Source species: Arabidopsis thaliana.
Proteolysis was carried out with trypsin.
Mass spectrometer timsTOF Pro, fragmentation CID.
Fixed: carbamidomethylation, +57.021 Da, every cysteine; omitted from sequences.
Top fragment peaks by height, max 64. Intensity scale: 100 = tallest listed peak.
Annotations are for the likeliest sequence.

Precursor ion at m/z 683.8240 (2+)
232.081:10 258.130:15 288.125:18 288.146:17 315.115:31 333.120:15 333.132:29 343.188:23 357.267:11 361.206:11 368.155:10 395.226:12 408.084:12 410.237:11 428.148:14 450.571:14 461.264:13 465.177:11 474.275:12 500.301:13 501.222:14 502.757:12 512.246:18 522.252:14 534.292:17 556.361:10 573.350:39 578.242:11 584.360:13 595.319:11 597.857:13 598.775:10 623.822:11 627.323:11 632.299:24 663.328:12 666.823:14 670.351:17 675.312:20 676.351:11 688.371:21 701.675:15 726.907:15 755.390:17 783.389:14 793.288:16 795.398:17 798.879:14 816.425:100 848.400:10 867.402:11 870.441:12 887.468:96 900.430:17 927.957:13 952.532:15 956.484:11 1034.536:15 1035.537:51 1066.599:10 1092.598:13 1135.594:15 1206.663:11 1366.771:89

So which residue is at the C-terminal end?
Arginine, i.e. R.

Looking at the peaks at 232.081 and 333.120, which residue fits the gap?
The match is threonine (T): gap 101.039, residue mass 101.048.

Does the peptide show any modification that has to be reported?
None.

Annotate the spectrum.
474.275 = y4; 573.350 = y5; 688.371 = y6; 816.425 = y7; 887.468 = y8; 1034.536 = y9; 1135.594 = y10; 232.081 = b2; 333.120 = b3; 670.351 = y6-H2O; 870.441 = y8-NH3; 315.115 = b3-H2O; 675.312 = prec-NH3²⁺

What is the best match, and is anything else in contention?
CATFAQDVLEGR
ID confidence: firm, 99%

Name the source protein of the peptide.
PP2A regulatory subunit TAP46 (TAP46, Q8LDQ4), residues 267 to 278 (other genes whose proteins hold it: 3).